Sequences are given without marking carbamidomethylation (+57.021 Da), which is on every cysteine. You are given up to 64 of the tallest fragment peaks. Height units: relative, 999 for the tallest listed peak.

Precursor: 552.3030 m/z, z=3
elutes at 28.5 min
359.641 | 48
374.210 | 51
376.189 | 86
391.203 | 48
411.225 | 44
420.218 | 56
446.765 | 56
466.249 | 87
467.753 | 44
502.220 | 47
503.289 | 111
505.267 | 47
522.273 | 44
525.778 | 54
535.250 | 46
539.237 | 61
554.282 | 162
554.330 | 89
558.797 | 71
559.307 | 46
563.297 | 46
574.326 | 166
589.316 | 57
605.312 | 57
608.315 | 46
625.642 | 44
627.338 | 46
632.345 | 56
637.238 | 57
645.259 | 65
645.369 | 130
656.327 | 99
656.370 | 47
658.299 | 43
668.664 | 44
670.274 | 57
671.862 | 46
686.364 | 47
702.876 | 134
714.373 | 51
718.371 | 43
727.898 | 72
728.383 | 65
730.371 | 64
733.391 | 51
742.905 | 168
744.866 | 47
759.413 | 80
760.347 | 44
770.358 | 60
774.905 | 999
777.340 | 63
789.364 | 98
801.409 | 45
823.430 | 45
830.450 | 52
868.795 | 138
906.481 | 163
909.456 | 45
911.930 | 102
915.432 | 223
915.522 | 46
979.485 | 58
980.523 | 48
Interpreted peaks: y5 503.289, y6 +A 574.326, y7 +A 645.369, y8 +N 759.413, y9 +F 906.481, y14++ 727.898, y11-NH3++ 563.297
Top candidate: SIKPSHVFNAAGLTGR
Confidence: 0.90
Also possible: none
Modified residues: none; Calculated monoisotopic mass: 1653.8951 Da; Mass error: -4.8 ppm; Share of listed intensity explained: 14%; Measured neutral mass: 1653.887 Da

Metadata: Organism of origin: Arabidopsis thaliana. The study asks how the kinetochore protein KNL2 is degraded in Arabidopsis and tests the role of the APC/C ubiquitin ligase. Tagged KNL2 was affinity-purified from Arabidopsis suspension cells, and the co-purified proteins were identified by gel-based LC-MS/MS to find interaction partners, including ubiquitin-pathway proteins. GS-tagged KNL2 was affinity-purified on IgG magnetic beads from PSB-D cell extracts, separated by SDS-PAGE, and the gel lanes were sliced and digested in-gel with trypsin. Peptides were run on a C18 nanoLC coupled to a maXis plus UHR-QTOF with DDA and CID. The sample: extract: IgG bead affinity purification, in-gel tryptic digest. Proteins were cut into peptides with trypsin. MS instrument: maXis.